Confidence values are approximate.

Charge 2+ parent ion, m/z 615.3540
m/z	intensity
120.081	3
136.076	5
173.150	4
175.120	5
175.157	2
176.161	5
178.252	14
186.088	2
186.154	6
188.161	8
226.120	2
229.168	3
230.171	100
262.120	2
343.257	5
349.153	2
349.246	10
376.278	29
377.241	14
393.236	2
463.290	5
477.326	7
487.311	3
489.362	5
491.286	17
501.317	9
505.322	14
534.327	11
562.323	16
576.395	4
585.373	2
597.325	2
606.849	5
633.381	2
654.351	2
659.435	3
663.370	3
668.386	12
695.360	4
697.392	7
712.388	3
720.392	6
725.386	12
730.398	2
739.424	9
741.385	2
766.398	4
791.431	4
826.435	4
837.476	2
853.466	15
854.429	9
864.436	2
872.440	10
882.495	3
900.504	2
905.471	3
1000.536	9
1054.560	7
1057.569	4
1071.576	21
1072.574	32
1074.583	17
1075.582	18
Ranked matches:
* [TMT6plex]-YGFGAEK[TMT6plex], very likely
Modified residues: a TMT 6/10/11-plex tag on the N-terminus and a TMT 6/10/11-plex tag on K7
Chemical formula: C52[13C]8H90N10[15N]2O15
Bonds covered: 5 of 6
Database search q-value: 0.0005
Taxon: Desulfitobacterium hafniense
Measured neutral mass: 1228.693 Da
Residues the ladder does not order: G2-F3
Ions assigned: y1 +K[TMT6plex] at 376.278 | y2 +E at 505.322 | y4 +GA at 633.381 | y6 +GF at 837.476 | b1 +[TMT6plex]-Y at 393.236 | b3 +GF at 597.325 | b4 +G at 654.351 | b5 +A at 725.386 | b6 +E at 854.429 | y2-H2O at 487.311 | a5 at 697.392 | a6 at 826.435 | imm F at 120.081 | imm Y at 136.076 | intact tag at 230.171

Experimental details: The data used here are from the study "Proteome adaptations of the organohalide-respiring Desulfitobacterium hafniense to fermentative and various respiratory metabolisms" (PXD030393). Biological source: Desulfitobacterium hafniense DCB-2. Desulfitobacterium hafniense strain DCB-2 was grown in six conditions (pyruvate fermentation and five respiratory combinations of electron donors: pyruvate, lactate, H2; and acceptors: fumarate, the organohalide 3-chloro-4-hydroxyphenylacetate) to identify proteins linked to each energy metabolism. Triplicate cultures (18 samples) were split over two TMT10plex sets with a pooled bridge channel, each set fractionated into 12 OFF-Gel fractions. Conditions of this sample: strain: DCB-2; material: cells; extract: OFF-Gel peptide fraction; fraction: 07. Protease for the digest: trypsin. Acquisition details: instrument Orbitrap Fusion Lumos, fragmentation HCD.